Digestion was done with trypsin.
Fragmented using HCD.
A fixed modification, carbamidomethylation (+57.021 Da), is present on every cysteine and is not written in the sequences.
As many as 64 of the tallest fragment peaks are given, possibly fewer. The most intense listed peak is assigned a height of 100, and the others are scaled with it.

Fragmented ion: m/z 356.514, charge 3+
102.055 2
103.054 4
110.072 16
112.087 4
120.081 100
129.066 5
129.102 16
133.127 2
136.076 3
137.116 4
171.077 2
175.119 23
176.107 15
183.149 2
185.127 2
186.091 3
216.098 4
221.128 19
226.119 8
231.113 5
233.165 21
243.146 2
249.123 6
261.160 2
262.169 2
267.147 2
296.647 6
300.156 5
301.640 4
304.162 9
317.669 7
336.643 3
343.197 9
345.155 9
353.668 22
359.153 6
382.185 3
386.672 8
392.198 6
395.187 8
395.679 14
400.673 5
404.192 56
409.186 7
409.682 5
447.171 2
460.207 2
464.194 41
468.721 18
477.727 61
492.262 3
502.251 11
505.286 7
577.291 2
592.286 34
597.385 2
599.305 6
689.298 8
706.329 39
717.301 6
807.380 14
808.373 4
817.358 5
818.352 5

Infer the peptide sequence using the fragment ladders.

Precursor m/z 356.514, charge 3+, neutral mass 1066.520 Da.

Series: y; read from: C-terminus; start: water plus a proton (19.018):
y1 175.119: +156.101 = R
y2 304.162: +129.043 = E
y3 464.194: +160.032 = C(+57.02)
y4 592.286: +128.092 = K
y5 706.329: +114.043 = N
y6 807.380: +101.051 = T
Difference between MH+ and the last y ion: 260.15 = a gap consistent with F + L/I

Combined: <gap 260.15>TNKCER. These steps give only the mass of each gap.

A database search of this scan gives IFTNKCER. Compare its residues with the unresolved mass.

Gap 260.15 -> IF (260.152)
Calculated mass 1066.523 Da; observed 1066.520 Da.

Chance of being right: 99%
Fragment assignments: {"102.055": "Imm-E", "112.087": "Imm-R-NH3", "120.081": "Imm-F", "175.119": "y1", "216.098": "internal TN", "221.128": "internal FT-CO", "231.113": "internal FT-H2O", "233.165": "a2", "243.146": "b2-H2O", "249.123": "internal FT", "261.160": "b2", "296.647": "y4(2+)", "304.162": "y2", "345.155": "y5-NH3(2+)", "353.668": "y5(2+)", "395.187": "y6-H2O(2+)", "395.679": "y6-NH3(2+)", "404.192": "y6(2+)", "447.171": "y3-NH3", "464.194": "y3", "468.721": "y7-H2O(2+)", "477.727": "y7(2+)", "592.286": "y4", "689.298": "y5-NH3", "706.329": "y5", "807.380": "y6"}